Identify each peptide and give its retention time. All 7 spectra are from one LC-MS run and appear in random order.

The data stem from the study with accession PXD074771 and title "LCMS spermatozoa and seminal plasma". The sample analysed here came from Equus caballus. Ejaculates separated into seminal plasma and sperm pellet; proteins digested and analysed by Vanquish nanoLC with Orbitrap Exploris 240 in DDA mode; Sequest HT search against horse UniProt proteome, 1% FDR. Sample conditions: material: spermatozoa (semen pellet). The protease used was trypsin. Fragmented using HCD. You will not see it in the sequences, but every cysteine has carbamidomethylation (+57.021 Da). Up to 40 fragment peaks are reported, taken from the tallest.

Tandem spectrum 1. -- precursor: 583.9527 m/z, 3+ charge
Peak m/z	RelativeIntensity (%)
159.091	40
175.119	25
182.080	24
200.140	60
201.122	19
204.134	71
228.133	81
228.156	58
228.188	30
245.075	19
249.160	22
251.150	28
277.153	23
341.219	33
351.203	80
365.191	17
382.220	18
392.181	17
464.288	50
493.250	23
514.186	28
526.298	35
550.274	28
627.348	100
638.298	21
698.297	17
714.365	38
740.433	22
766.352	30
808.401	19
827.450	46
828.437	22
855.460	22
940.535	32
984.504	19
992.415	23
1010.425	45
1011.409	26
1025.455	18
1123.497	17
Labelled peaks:
| m/z | ion |
|---|---|
| 204.134 | y2 |
| 351.203 | y3 |
| 464.288 | y4 |
| 627.348 | y5 |
| 740.433 | y6 |
| 855.460 | y7 |
| 984.504 | y8 |
| 251.150 | b2 |
| 365.191 | b3 |
| 493.250 | b4 |
| 550.274 | b5 |
| 766.352 | b7 |
| 1010.425 | b9 |
| 1123.497 | b10 |
| 992.415 | b9-H2O |
| 200.140 | int LN-CO |
| 228.133 | int LN |
| 245.075 | int DE |
| 249.160 | int IY-CO |
| 277.153 | int IY |
| 392.181 | int DIY |
ID: HLNQGTDEDIYLFGK [secure, 99%]
Eluted at 33.2 min

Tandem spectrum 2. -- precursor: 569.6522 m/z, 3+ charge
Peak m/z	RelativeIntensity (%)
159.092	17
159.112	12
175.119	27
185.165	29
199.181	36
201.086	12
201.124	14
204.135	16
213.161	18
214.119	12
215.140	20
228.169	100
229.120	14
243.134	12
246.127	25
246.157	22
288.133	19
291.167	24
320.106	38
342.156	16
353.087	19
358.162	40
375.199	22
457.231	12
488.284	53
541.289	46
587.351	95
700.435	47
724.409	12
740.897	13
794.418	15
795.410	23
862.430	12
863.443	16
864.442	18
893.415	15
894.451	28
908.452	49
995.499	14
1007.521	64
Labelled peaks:
| m/z | ion |
|---|---|
| 175.119 | y1 |
| 246.157 | y2 |
| 375.199 | y3 |
| 488.284 | y4 |
| 587.351 | y5 |
| 700.435 | y6 |
| 740.897 | y13^2 |
| 794.418 | b7 |
| 908.452 | b8 |
| 1007.521 | b9 |
| 199.181 | a2 |
| 185.165 | int VL-CO |
| 201.086 | int AE |
| 213.161 | int VL |
| 214.119 | int NV |
| 215.140 | int LE-CO |
| 243.134 | int LE |
ID: LLAEHETNVLVLEAR [secure, 99%]
Eluted at 33.7 min

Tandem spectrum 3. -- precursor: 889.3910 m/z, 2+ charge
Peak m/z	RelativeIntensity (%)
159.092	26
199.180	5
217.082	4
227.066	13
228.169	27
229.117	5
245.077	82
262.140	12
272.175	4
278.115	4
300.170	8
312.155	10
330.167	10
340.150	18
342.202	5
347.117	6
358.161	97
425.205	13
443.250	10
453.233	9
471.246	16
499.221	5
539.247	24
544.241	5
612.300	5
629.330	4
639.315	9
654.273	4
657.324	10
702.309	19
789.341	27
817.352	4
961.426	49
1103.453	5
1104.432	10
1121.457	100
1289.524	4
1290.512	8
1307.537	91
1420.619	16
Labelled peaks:
| m/z | ion |
|---|---|
| 262.140 | y2 |
| 425.205 | y3 |
| 539.247 | y4 |
| 702.309 | y5 |
| 789.341 | y6 |
| 961.426 | y8 |
| 1121.457 | y9 |
| 1307.537 | y10 |
| 654.273 | y10^2 |
| 1420.619 | y11 |
| 245.077 | b2 |
| 358.161 | b3 |
| 471.246 | b4 |
| 657.324 | b5 |
| 817.352 | b6 |
| 1103.453 | y9-H2O |
| 1104.432 | y9-NH3 |
| 1289.524 | y10-H2O |
| 1290.512 | y10-NH3 |
| 227.066 | b2-H2O |
| 340.150 | b3-H2O |
| 453.233 | b4-H2O |
| 639.315 | b5-H2O |
| 217.082 | a2 |
| 330.167 | a3 |
| 443.250 | a4 |
| 629.330 | a5 |
| 229.117 | int DL |
| 272.175 | int LW-CO |
| 278.115 | int YN |
| 300.170 | int LW |
| 342.202 | int DLL |
| 347.117 | int WC |
| 159.092 | imm. W |
ID: EDLLWCATSYNYDK [secure, 99%]
Eluted at 39.6 min

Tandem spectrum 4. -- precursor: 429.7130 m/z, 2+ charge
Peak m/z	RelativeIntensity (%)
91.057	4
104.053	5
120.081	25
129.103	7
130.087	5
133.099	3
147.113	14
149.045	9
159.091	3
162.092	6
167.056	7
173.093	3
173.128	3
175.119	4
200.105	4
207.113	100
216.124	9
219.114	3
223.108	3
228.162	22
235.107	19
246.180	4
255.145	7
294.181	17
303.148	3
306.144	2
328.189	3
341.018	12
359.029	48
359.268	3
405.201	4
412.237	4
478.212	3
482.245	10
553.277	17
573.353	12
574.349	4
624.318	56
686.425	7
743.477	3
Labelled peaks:
| m/z | ion |
|---|---|
| 147.113 | y1 |
| 294.181 | y2 |
| 482.245 | y4 |
| 553.277 | y5 |
| 624.318 | y6 |
| 235.107 | b2 |
| 306.144 | b3 |
| 129.103 | y1-H2O |
| 130.087 | y1-NH3 |
| 207.113 | a2 |
| 200.105 | int AAG |
| 219.114 | int FA |
| 104.053 | imm. M |
| 120.081 | imm. F |
ID: SFAAGMFK [secure, 99%]
Eluted at 30.6 min

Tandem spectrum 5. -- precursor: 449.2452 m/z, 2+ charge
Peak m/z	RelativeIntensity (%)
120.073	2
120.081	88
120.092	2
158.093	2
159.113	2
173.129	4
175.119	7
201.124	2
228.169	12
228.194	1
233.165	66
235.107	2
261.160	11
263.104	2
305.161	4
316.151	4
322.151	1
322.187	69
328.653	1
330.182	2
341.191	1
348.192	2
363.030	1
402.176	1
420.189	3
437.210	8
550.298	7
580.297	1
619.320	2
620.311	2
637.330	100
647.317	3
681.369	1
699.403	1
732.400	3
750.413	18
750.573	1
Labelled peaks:
| m/z | ion |
|---|---|
| 175.119 | y1 |
| 322.187 | y2 |
| 437.210 | y3 |
| 550.298 | y4 |
| 637.330 | y5 |
| 750.413 | y6 |
| 261.160 | b2 |
| 348.192 | b3 |
| 158.093 | y1-NH3 |
| 305.161 | y2-NH3 |
| 420.189 | y3-NH3 |
| 619.320 | y5-H2O |
| 732.400 | y6-H2O |
| 330.182 | b3-H2O |
| 233.165 | a2 |
| 173.129 | int LS-CO |
| 201.124 | int LS |
| 235.107 | int DF-CO |
| 263.104 | int DF |
| 316.151 | int SLD |
| 120.081 | imm. F |
ID: FLSLDFR [secure, 99%]
Eluted at 38.6 min

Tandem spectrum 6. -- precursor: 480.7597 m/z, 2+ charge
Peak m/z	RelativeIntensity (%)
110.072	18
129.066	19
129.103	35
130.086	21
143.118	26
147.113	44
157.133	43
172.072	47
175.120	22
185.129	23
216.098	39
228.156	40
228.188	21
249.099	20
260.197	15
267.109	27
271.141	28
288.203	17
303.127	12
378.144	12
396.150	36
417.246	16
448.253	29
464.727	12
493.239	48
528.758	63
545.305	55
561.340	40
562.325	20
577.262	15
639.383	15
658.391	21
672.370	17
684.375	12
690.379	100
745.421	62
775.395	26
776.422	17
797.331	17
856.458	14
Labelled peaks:
| m/z | ion |
|---|---|
| 175.120 | y1 |
| 288.203 | y2 |
| 417.246 | y3 |
| 545.305 | y4 |
| 658.391 | y5 |
| 745.421 | y6 |
| 216.098 | b2 |
| 303.127 | b3 |
ID: TNSIQELR [secure, 99%]
Eluted at 19.0 min

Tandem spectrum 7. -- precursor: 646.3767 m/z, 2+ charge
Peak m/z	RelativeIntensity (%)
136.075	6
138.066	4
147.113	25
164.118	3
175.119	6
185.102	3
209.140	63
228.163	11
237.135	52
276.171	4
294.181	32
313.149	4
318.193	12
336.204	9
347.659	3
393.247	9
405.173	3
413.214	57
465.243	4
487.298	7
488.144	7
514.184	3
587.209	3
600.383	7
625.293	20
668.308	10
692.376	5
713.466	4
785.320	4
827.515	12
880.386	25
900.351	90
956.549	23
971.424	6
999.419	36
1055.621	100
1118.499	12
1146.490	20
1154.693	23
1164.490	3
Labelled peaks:
| m/z | ion |
|---|---|
| 175.119 | y1 |
| 487.298 | y4 |
| 600.383 | y5 |
| 713.466 | y6 |
| 827.515 | y7 |
| 956.549 | y8 |
| 1055.621 | y9 |
| 1154.693 | y10 |
| 237.135 | b2 |
| 336.204 | b3 |
| 465.243 | b4 |
| 692.376 | b6 |
| 318.193 | b3-H2O |
| 209.140 | a2 |
ID: HVVENLIAQIR [secure, 99%]
Eluted at 33.3 min